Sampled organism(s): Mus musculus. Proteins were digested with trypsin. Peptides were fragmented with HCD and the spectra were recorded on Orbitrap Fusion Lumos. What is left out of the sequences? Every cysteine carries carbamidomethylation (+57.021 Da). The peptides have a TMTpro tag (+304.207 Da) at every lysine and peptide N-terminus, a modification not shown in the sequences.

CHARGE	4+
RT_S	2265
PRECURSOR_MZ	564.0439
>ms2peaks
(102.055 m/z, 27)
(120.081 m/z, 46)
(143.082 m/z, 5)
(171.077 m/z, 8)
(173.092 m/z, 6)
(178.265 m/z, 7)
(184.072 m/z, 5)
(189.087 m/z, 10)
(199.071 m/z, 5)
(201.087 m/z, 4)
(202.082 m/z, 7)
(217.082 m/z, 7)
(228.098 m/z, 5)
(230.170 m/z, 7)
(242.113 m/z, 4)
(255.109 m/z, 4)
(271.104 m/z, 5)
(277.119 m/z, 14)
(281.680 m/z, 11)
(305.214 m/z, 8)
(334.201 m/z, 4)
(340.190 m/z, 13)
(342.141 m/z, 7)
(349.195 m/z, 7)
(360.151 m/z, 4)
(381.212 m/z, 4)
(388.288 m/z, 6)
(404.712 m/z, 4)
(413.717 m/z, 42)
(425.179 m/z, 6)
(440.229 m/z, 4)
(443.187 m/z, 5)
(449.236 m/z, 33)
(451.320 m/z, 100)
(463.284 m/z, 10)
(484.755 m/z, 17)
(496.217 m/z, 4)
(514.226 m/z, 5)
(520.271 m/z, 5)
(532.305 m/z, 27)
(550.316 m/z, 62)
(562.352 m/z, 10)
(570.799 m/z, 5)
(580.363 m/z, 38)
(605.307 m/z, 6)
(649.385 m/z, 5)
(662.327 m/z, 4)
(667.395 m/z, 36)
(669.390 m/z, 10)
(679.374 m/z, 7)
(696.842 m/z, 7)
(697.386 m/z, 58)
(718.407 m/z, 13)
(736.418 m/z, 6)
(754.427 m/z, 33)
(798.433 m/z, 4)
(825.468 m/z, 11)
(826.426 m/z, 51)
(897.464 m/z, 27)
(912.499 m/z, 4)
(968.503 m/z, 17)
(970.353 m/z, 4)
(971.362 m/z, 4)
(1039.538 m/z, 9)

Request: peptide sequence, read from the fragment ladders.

The precursor at m/z 564.0439, charge 4+, has a neutral mass of 2252.146 Da.

The y series is read from the C-terminus and starts from water plus a proton (19.018):
y1 451.320: +432.302 = K(+304.21)
y2 580.363: +129.043 = E
y3 667.395: +87.032 = S
y4 754.427: +87.032 = S
y5 825.468: +71.041 = A
y6 912.499: +87.031 = S
The whole peptide (MH+) lies 1340.65 above the last y ion, matching a stretch of undetermined residues

b ladder, read from the N-terminal end, beginning with a proton (1.007):
b2 463.284: +462.277 = perhaps A + S, or G + T, after taking off the terminal +304.21 (order unknown)
b3 550.316: +87.032 = S
b4 697.386: +147.070 = F
b5 826.426: +129.040 = E
b6 897.464: +71.038 = A
b7 968.503: +71.039 = A
b8 1039.538: +71.035 = A

b 1039.538 plus y 912.499 differs from the neutral mass plus two protons by 302.12 = a stretch of undetermined residues

So far the sequence reads [gap 462.277]SFEAAA[gap 302.12]SASSEK, with masses in place of the unread parts.

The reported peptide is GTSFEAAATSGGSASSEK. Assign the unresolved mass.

[+304.2071]-GT accounts for the 462.277 gap (calc. 462.276).
TSGG accounts for the 302.12 gap (calc. 302.123).
Whole peptide: calculated 2252.142 Da, measured 2252.146.

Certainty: near certain, 99%
Annotated peaks: Imm-E (102.06), Imm-F (120.08), int AA (143.08), int TS-H2O (171.08), int AT (173.09), int SGG-H2O (184.07), int TS (189.09), int SE-H2O (199.07), int EA (201.09), int SGG (202.08), int SE (217.08), int FE (277.12), y2-H2O++ (281.68), intact tag (305.21), y3++ (334.20), y1 (451.32), b2 (463.28), b3-H2O (532.31), b3 (550.32), y2-H2O (562.35), y2 (580.36), y3-H2O (649.39), y3 (667.40), a4 (669.39), b4-H2O (679.37), b4 (697.39), y4-H2O (736.42), y4 (754.43), a5 (798.43), y5 (825.47), b5 (826.43), b6 (897.46), y6 (912.50), b7 (968.50), b8 (1039.54)